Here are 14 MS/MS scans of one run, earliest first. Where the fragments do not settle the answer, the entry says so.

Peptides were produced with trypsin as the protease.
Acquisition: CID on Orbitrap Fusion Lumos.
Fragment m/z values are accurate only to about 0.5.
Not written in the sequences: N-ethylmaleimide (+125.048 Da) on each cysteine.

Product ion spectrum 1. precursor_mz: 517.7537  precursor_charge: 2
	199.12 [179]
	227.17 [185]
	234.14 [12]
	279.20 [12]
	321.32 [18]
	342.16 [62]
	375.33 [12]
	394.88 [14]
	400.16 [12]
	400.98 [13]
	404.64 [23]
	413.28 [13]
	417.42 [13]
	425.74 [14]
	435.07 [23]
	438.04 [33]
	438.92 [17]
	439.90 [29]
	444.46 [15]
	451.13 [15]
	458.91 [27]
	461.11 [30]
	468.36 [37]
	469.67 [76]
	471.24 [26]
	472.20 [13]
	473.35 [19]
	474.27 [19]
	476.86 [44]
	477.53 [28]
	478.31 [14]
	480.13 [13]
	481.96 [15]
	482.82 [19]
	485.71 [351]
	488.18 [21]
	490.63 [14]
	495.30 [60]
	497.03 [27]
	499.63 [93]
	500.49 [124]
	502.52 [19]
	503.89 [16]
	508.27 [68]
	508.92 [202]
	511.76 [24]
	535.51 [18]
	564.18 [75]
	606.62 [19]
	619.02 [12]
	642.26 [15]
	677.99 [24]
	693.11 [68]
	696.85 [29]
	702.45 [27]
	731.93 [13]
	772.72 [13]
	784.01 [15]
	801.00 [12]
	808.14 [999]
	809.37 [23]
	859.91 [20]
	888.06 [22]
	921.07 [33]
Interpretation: LLDEENSSK
Reliability: firm
Precursor mass error: +0.1 ppm
Backbone bonds with an ion: 5 of 8
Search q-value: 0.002
Stretches of unproven order: N6-K9
Annotation:
  435.07 y4
  564.18 y5
  693.11 y6
  808.14 y7
  404.64 y7^2+
  461.11 y8^2+
  227.17 b2
  342.16 b3
  471.24 b4
  199.12 a2
  508.92 p-H2O^2+

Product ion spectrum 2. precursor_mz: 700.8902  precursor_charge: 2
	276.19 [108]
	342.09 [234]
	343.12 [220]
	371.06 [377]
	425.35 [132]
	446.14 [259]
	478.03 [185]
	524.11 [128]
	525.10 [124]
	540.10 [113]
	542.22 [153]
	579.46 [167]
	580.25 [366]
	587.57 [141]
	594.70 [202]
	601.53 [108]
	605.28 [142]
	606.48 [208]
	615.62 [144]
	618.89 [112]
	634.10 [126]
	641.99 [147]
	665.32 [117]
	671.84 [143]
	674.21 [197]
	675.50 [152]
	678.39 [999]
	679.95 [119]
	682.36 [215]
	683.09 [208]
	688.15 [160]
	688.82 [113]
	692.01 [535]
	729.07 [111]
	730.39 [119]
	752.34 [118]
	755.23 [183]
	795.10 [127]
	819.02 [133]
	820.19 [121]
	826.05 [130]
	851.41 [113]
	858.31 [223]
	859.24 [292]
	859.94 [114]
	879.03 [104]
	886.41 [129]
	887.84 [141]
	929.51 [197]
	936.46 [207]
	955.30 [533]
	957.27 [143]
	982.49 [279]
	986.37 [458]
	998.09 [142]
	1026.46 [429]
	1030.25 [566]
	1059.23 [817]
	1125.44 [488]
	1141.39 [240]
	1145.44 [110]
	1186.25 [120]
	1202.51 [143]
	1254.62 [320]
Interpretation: RVDGLTLAEAVEK
Reliability: good
Precursor mass error: -0.9 ppm
Backbone bonds with an ion: 7 of 12
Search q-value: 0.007
Stretches of unproven order: R1-V2, G4-L7, A8-E9
Annotation:
  276.19 y2
  446.14 y4
  1030.25 y10
  1145.44 y11
  371.06 b3
  755.23 b7
  955.30 b9
  1026.46 b10
  1125.44 b11
  1254.62 b12
  524.11 b5-NH3
  692.01 p-H2O^2+

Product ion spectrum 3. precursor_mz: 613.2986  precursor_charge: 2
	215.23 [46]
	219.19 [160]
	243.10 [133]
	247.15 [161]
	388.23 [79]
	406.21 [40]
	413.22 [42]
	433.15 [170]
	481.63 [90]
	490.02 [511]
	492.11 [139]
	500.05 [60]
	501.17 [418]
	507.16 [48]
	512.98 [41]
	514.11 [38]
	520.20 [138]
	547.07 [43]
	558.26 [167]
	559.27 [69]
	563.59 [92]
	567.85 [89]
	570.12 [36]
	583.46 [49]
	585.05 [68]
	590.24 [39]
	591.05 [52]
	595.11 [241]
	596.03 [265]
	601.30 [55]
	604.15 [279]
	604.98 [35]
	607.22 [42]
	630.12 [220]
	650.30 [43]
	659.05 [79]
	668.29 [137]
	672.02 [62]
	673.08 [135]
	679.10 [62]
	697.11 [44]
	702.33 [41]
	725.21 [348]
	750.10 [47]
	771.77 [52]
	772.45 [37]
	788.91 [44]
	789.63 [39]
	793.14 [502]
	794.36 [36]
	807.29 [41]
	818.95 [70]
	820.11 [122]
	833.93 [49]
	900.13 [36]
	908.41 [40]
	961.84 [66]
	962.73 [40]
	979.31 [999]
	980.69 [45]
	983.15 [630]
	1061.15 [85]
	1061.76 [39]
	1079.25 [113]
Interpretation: VFWYEPEQK
Reliability: good
Precursor mass error: +0.9 ppm
Backbone bonds with an ion: 6 of 8
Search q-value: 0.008
Stretches of unproven order: P6-Q8
Annotation:
  501.17 y4
  630.12 y5
  793.14 y6
  979.31 y7
  490.02 y7^2+
  563.59 y8^2+
  247.15 b2
  433.15 b3
  596.03 b4
  725.21 b5
  1079.25 b8
  1061.15 b8-H2O
  219.19 a2
  604.15 p-H2O^2+

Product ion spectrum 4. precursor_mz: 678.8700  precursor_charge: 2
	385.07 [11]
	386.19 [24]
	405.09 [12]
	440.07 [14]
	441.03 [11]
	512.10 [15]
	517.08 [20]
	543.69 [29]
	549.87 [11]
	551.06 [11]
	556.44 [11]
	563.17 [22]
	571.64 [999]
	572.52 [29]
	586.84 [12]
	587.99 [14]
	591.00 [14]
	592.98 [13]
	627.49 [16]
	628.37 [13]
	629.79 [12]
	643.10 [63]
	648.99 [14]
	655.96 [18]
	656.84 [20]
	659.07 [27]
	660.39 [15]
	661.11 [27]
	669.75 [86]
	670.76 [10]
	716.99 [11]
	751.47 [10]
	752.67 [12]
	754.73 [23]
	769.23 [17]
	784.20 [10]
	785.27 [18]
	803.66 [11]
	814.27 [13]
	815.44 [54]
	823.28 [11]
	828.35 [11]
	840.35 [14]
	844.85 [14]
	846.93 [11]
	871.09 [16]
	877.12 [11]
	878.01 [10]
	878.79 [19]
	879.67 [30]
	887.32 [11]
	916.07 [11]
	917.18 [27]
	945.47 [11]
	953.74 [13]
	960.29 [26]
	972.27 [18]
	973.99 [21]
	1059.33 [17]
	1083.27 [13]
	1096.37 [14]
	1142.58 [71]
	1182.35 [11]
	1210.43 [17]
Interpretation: not identified

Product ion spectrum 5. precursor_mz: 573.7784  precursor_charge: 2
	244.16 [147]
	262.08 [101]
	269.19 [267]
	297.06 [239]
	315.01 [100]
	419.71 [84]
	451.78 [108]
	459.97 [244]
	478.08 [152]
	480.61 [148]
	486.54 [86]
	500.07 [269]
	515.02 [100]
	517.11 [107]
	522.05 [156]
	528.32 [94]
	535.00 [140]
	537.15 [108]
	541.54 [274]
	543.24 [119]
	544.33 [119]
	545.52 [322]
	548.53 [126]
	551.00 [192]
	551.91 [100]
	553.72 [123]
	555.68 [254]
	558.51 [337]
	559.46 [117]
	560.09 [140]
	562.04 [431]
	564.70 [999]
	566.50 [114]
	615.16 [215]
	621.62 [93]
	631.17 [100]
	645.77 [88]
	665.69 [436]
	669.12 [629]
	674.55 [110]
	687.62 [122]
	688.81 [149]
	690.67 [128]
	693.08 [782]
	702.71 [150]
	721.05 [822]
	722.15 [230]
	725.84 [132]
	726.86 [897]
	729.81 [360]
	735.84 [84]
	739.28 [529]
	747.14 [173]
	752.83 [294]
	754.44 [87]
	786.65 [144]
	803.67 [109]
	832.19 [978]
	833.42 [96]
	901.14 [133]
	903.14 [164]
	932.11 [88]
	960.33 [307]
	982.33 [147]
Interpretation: ADGAYFEFVK
Reliability: fair
Annotation:
  522.05 y4
  669.12 y5
  832.19 y6
  903.14 y7
  960.33 y8
  480.61 y8^2+
  315.01 b4
  478.08 b5
  901.14 b8
  297.06 b4-H2O
  459.97 b5-H2O
  982.33 b9-H2O
  564.70 p-H2O^2+

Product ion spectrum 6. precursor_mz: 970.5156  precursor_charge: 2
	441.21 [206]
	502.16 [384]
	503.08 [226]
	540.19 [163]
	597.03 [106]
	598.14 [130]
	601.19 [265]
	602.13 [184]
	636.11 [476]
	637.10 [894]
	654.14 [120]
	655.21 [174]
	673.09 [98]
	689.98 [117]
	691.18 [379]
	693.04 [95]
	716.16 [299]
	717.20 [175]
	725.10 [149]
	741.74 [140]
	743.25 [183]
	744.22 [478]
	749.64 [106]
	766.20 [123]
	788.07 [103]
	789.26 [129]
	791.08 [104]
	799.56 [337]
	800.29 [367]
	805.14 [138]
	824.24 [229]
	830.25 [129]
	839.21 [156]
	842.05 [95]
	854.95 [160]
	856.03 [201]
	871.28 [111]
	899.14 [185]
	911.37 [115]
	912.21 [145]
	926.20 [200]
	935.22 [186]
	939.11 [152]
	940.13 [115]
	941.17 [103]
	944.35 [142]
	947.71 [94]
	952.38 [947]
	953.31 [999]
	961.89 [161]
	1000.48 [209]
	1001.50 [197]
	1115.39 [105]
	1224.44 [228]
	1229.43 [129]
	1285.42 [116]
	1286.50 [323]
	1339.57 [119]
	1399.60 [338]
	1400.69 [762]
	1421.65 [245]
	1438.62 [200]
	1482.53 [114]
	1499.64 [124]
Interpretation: unidentified

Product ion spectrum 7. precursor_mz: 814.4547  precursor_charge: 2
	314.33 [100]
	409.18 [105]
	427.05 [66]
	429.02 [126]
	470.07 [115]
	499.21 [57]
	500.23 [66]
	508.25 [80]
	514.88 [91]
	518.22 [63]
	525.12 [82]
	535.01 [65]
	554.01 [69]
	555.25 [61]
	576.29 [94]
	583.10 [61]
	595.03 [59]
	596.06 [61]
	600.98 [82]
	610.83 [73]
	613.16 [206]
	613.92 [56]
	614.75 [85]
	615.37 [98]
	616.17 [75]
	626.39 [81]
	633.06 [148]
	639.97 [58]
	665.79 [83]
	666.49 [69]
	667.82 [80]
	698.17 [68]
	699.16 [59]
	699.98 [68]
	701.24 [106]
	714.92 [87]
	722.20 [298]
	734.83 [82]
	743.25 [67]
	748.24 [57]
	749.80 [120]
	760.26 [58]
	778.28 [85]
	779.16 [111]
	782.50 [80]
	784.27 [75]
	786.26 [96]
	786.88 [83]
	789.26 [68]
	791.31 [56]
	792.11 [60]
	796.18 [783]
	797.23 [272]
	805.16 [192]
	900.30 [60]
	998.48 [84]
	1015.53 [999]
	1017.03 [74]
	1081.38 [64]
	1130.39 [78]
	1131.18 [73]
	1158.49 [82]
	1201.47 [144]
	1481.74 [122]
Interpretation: ALLEADPEYRPILK
Reliability: firm
Precursor mass error: -2.0 ppm
Backbone bonds with an ion: 9 of 13
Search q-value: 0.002
Stretches of unproven order: A5-D6, P7-E8, P11-L13
Annotation:
  626.39 y5
  789.26 y6
  1015.53 y8
  508.25 y8^2+
  1201.47 y10
  665.79 y11^2+
  722.20 y12^2+
  779.16 y13^2+
  427.05 b4
  613.16 b6
  1158.49 b10
  1481.74 b13
  900.30 y7-H2O
  998.48 y8-NH3
  499.21 y8-H2O^2+
  409.18 b4-H2O
  595.03 b6-H2O
  470.07 y4 or a5
  805.16 p-H2O^2+

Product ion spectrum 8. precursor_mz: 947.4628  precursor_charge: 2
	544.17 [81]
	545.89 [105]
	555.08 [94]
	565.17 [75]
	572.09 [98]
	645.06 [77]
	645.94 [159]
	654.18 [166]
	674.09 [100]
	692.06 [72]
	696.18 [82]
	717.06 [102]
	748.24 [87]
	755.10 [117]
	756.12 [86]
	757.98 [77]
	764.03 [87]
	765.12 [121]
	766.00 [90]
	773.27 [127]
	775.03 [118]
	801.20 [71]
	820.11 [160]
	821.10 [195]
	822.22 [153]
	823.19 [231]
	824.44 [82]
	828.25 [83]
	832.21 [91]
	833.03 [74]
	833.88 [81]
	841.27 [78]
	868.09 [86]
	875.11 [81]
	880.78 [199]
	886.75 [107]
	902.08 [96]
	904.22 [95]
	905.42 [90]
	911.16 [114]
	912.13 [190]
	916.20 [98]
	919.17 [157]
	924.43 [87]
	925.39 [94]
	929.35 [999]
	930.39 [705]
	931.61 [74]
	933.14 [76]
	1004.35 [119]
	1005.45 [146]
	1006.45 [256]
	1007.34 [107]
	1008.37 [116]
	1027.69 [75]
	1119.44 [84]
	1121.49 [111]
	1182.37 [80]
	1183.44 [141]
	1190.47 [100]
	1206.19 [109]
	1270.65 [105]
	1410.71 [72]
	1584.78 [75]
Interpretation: unidentified

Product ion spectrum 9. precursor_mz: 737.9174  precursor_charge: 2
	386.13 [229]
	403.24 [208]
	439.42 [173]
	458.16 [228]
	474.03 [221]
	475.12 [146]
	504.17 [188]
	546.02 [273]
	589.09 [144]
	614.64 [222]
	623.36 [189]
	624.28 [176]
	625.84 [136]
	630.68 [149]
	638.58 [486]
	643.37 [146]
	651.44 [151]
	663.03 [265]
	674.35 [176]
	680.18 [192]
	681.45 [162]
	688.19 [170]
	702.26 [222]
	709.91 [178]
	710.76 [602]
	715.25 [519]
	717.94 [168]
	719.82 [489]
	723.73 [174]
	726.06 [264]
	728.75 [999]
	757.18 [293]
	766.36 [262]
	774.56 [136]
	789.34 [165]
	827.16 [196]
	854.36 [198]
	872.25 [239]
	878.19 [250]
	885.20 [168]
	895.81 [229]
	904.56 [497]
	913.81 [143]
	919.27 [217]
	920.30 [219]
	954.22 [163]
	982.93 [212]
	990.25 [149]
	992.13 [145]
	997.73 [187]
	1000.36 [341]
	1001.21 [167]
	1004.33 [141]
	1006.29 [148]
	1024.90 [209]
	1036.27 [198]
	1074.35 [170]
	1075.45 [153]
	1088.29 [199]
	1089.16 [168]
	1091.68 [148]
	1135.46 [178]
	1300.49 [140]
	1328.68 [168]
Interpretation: VVYLQDGEIAVIR
Reliability: tentative
Annotation:
  458.16 y4
  872.25 y8
  1000.36 y9
  638.58 y11^2+
  688.19 y12^2+
  904.56 b8
  1088.29 b10
  1300.49 b12
  854.36 y8-H2O
  757.18 y7 or b7-H2O
  728.75 p-H2O^2+
  1001.21 y9 13C
  1089.16 b10 13C

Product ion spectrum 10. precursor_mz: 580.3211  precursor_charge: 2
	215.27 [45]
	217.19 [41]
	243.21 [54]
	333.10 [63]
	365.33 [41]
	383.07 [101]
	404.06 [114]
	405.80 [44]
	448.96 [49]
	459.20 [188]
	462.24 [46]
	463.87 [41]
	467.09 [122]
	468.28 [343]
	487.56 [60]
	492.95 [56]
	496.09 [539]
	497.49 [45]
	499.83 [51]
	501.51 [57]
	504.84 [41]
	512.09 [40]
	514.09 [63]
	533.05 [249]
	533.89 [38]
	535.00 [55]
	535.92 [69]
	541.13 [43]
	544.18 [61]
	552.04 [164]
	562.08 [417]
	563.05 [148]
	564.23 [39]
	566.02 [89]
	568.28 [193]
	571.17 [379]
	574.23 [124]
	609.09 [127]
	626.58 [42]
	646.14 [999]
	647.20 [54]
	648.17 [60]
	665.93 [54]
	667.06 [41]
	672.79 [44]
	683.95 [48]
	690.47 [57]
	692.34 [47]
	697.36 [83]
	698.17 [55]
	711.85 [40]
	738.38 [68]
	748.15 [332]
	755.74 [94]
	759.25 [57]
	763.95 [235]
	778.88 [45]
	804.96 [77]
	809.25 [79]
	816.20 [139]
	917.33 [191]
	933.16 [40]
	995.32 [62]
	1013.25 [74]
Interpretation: ELTGIIEAWK
Reliability: firm
Precursor mass error: -0.7 ppm
Backbone bonds with an ion: 8 of 9
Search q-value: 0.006
Stretches of unproven order: E1-L2
Annotation:
  333.10 y2
  404.06 y3
  533.05 y4
  646.14 y5
  759.25 y6
  816.20 y7
  917.33 y8
  459.20 y8^2+
  514.09 b5
  1013.25 b9
  383.07 b4-H2O
  496.09 b5-H2O
  609.09 b6-H2O
  809.25 b8-H2O
  995.32 b9-H2O
  571.17 p-H2O^2+
  533.89 y4 13C
  647.20 y5 13C

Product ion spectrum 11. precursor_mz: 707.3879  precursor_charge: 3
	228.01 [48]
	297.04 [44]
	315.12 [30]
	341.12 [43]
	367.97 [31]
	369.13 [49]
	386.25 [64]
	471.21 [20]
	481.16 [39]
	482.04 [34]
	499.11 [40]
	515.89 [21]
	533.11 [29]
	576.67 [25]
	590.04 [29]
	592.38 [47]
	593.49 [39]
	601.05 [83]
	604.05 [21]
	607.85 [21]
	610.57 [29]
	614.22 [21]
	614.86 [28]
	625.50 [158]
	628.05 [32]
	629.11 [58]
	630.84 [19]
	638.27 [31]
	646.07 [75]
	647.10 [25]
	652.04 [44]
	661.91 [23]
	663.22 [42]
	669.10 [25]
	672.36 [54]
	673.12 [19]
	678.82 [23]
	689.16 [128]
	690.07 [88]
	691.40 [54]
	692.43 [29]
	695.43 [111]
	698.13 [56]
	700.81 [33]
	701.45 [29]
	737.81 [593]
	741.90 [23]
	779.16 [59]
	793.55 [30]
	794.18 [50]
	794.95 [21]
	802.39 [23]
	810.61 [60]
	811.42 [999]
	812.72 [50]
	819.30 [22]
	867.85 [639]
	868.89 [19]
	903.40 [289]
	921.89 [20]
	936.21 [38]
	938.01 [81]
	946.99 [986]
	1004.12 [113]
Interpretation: INSAIFPGTQGGPLEHVIAAK
Reliability: firm
Precursor mass error: -0.3 ppm
Backbone bonds with an ion: 8 of 20
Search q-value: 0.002
Stretches of unproven order: G8-E15, H16-K21
Annotation:
  638.27 y6
  689.16 y14^2+
  737.81 y15^2+
  811.42 y16^2+
  867.85 y17^2+
  903.40 y18^2+
  946.99 y19^2+
  1004.12 y20^2+
  228.01 b2
  315.12 b3
  386.25 b4
  499.11 b5
  938.01 y19-H2O^2+
  297.04 b3-H2O
  369.13 b4-NH3
  481.16 b5-H2O

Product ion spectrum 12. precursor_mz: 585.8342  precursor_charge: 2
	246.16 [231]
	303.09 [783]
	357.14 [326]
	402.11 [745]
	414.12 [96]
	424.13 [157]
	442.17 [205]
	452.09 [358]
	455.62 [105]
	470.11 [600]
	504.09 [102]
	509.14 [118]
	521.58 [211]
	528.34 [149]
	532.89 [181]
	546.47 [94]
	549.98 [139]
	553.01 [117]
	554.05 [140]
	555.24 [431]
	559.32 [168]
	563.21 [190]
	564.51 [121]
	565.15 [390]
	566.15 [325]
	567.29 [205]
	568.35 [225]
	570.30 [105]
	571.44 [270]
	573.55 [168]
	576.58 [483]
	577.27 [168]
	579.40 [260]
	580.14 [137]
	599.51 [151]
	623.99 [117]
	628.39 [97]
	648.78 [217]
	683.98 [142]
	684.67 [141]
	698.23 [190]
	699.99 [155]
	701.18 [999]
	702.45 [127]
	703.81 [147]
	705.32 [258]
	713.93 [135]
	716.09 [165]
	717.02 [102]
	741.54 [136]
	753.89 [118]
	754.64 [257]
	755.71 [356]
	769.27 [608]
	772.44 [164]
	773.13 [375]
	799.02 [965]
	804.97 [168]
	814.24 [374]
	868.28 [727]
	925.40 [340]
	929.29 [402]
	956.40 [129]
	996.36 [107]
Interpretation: AGIDILWVGAR
Reliability: firm
Precursor mass error: -1.6 ppm
Backbone bonds with an ion: 7 of 10
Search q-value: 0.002
Stretches of unproven order: A1-I3, L6-W7
Annotation:
  246.16 y2
  303.09 y3
  402.11 y4
  701.18 y6
  814.24 y7
  929.29 y8
  357.14 b4
  470.11 b5
  769.27 b7
  868.28 b8
  925.40 b9
  996.36 b10
  452.09 b5-H2O
  565.15 b6-H2O
  576.58 p-H2O^2+

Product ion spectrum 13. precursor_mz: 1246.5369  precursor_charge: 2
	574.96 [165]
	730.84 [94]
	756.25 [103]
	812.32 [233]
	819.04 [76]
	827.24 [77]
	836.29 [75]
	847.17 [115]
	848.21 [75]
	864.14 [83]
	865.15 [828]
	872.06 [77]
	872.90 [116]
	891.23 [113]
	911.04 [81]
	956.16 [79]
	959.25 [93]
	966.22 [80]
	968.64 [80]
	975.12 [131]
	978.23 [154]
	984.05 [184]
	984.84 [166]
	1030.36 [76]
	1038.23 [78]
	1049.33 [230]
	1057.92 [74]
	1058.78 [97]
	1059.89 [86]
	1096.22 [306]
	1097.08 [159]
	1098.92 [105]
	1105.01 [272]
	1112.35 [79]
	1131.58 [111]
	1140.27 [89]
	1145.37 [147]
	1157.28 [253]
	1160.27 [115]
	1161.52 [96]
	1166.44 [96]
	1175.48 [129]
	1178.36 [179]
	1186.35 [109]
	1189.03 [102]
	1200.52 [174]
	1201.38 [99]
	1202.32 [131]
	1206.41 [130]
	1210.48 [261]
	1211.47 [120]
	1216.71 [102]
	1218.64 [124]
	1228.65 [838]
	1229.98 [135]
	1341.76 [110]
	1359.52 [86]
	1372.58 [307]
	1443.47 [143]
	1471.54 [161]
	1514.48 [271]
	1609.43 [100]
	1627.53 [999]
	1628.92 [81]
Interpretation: [Gln->pyro-Glu]-QGDQYSCMVGHEALPMNFTQK
Reliability: good
Precursor mass error: -0.6 ppm
Backbone bonds with an ion: 8 of 20
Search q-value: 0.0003
Stretches of unproven order: Q1-D3, Q4-Y5, S6-M8, G10-H11, P15-K21
Annotation:
  865.15 y7
  978.23 y8
  1049.33 y9
  1178.36 y10
  1372.58 y12
  1471.54 y13
  959.25 y16^2+
  1105.01 y18^2+
  574.96 b5
  1443.47 b12
  1514.48 b13
  1627.53 b14
  847.17 y7-H2O
  872.06 b7-H2O
  1609.43 b14-H2O
  1160.27 b10-NH3 or y10-H2O

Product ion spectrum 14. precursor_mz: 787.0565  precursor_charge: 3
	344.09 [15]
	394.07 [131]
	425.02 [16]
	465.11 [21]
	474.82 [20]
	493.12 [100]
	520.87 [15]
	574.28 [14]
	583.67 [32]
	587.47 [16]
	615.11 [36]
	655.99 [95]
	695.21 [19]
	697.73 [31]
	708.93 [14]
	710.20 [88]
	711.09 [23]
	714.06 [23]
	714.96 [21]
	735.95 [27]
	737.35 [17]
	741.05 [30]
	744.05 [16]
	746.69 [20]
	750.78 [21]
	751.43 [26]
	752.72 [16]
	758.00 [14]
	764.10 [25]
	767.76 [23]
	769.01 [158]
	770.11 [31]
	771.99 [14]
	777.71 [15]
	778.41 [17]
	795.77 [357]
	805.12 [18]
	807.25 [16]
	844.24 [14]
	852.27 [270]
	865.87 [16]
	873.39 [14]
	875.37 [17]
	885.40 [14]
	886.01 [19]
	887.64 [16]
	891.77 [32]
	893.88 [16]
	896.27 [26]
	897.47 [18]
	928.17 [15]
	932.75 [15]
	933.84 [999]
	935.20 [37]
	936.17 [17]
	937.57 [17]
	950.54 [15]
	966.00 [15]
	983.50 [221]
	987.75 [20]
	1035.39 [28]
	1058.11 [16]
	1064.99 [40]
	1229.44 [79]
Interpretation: DDYVYLPVLDGPDGTHNVTLR
Reliability: good
Precursor mass error: -0.6 ppm
Backbone bonds with an ion: 7 of 20
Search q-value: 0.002
Stretches of unproven order: P7-V8, L9-D10, G11-R21
Annotation:
  583.67 y11^2+
  697.73 y13^2+
  795.77 y15^2+
  852.27 y16^2+
  933.84 y17^2+
  983.50 y18^2+
  1064.99 y19^2+
  710.20 y19^3+
  394.07 b3
  493.12 b4
  769.01 b6
  465.11 a4
  655.99 b5 or y18^3+
  770.11 b6 13C